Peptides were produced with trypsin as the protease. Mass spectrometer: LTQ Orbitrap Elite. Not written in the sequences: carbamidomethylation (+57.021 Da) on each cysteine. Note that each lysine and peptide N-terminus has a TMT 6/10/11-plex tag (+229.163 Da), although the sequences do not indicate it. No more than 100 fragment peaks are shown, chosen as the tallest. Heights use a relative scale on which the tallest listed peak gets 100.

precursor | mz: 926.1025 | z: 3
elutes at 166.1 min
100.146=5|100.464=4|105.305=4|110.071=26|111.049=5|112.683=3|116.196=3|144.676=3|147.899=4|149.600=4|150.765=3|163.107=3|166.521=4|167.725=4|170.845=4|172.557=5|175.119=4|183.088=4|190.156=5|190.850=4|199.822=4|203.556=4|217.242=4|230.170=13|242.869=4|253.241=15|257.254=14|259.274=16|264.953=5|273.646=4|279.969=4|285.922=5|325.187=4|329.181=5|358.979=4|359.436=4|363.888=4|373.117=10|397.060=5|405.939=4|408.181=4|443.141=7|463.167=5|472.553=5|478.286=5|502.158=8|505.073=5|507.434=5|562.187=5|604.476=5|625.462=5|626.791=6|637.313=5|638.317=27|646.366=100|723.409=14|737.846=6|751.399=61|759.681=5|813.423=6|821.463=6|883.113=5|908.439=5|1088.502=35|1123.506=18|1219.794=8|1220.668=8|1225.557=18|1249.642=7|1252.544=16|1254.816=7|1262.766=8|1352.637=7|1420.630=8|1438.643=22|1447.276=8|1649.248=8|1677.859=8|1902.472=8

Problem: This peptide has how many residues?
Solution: Length: 21 residues.

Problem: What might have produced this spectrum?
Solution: TFCLPCDEVSIHPDDDPINFR (prob. 99%)

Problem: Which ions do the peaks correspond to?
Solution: 110.071 immonium H, 175.119 y1, 230.170 whole tag, 325.187 internal PIN, 373.117 internal PCD, 443.141 internal PDDD, 478.286 b2, 502.158 internal PCDE, 638.317 b3, 646.366 y5, 723.409 a4, 751.399 b4, 1088.502 y9, 1123.506 b7, 1225.557 y10, 1252.544 b8, 1420.630 b10-H2O, 1438.643 b10

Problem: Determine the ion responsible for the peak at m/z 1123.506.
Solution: The annotation at m/z 1123.506 is b7, which stands for the first 7 residues (TFCLPCD), charge 1+.

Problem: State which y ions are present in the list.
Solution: y1, y5, y9 and y10.

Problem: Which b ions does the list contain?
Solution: b2, b3, b4, b7, b8 and b10.